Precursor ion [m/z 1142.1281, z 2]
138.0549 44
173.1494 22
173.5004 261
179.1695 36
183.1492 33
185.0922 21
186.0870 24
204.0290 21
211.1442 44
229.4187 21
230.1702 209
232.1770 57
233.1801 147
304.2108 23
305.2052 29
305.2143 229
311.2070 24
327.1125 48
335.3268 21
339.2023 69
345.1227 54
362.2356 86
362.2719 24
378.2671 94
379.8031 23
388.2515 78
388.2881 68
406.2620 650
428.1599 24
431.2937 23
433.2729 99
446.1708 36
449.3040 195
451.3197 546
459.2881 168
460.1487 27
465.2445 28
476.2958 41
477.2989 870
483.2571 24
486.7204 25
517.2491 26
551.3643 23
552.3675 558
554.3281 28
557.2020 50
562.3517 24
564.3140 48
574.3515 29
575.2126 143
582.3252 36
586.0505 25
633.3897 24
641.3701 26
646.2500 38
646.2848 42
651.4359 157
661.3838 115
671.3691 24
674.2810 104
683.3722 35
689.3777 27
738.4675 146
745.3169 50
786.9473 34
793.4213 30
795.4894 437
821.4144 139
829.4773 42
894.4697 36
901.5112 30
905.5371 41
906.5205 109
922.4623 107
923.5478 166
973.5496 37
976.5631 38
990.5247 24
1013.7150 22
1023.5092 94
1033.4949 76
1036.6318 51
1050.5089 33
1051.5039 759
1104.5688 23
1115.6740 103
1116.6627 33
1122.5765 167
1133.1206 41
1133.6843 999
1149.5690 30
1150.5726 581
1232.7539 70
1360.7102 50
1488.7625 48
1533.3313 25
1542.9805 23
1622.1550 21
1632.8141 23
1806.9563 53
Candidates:
* [TMTpro]-TAPSC[Carbamidomethyl]TEVPLQGSVTK[TMTpro]	secure, 99%
Modified residues: a TMTpro tag on the N-terminus, carbamidomethylation on C5 and a TMTpro tag on K16; Share of listed intensity explained: 79%; Protein match: RING-type E3 ubiquitin transferase (Mkrn1, A0A0G2QC40); Location: 182-197; Organism: Rattus norvegicus; Residues whose order the peaks leave open: none
Peaks accounted for: {"183.1492": "int(PL-CO)", "185.0922": "int(PS)", "186.0870": "int(QG)", "211.1442": "int(PL)", "305.2143": "whole tag", "327.1125": "int(PSC[Carbamidomethyl]-H2O)", "339.2023": "int(PLQ)", "345.1227": "int(PSC[Carbamidomethyl])", "378.2671": "a1", "406.2620": "b1", "446.1708": "int(PSC[Carbamidomethyl]T)", "449.3040": "a2", "451.3197": "y1", "459.2881": "b2-H2O", "477.2989": "b2", "483.2571": "int(PLQGS)", "552.3675": "y2", "574.3515": "b3", "575.2126": "int(PSC[Carbamidomethyl]TE)", "582.3252": "int(PLQGSV)", "633.3897": "a4", "651.4359": "y3", "661.3838": "b4", "674.2810": "int(PSC[Carbamidomethyl]TEV)", "738.4675": "y4", "793.4213": "a5", "795.4894": "y5", "821.4144": "b5", "894.4697": "a6", "905.5371": "y6-H2O", "906.5205": "y6-NH3", "922.4623": "b6", "923.5478": "y6", "1023.5092": "a7", "1033.4949": "b7-H2O", "1036.6318": "y7", "1051.5039": "b7", "1115.6740": "y8-H2O", "1116.6627": "y8-NH3", "1122.5765": "a8", "1133.1206": "parent-H2O(2+)", "1133.6843": "y8", "1150.5726": "b8", "1232.7539": "y9", "1360.7102": "b10", "1488.7625": "b11", "1632.8141": "b13", "1806.9563": "y14"}

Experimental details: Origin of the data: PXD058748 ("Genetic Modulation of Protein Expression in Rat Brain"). The specimen is from Rattus norvegicus. Sample details: material: whole brain. Cleavage enzyme: trypsin. Fragment spectra were generated by HCD and measured on Orbitrap Fusion.